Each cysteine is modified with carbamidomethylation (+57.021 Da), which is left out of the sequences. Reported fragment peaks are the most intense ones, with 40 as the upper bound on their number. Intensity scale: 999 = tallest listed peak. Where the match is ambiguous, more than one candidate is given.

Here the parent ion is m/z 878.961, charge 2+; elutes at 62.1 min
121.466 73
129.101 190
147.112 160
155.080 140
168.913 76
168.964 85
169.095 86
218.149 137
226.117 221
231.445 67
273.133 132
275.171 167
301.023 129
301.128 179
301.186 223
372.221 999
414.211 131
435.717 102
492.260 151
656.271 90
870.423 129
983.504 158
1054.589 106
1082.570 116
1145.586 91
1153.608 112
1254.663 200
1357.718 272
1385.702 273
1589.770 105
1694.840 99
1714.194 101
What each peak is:
- 147.11: y1 +K
- 218.15: y2 +A
- 275.17: y3 +G
- 372.22: y4 +P
- 1145.59: y11
- 870.42: b7
- 983.50: b8 +L
- 492.26: b8++
- 1082.57: b9 +V
- 1153.61: b10 +A
- 1254.66: b11 +T
- 1385.70: b12 +M
- 129.10: y1-H2O
- 1054.59: a9
- 155.08: internal-PG
- 226.12: internal-PGA
Assignment: LRENVEELVATMPGAK 0.99
Mods: none | Theoretical neutral mass: 1755.9189 Da | Explained intensity: 63% | Cleavages seen: 10 of 15 | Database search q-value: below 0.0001 | Taxon: Nitrospira moscoviensis | Observed mass: 1755.907 Da

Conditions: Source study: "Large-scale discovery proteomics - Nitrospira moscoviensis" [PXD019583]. Sample organism: Nitrospira moscoviensis. Conditions of this sample: run type: fraction series; strain: M-1; genome: NZ_CP011801.1; material: cells; medium: NOB mineral salts medium with nitrite; setting: membrane bioreactor, steady state; extract: soluble protein fraction, high pH reversed-phase fractionated; fraction: high pH fraction 8. For digestion, trypsin was used. Acquisition instrument: Q Exactive.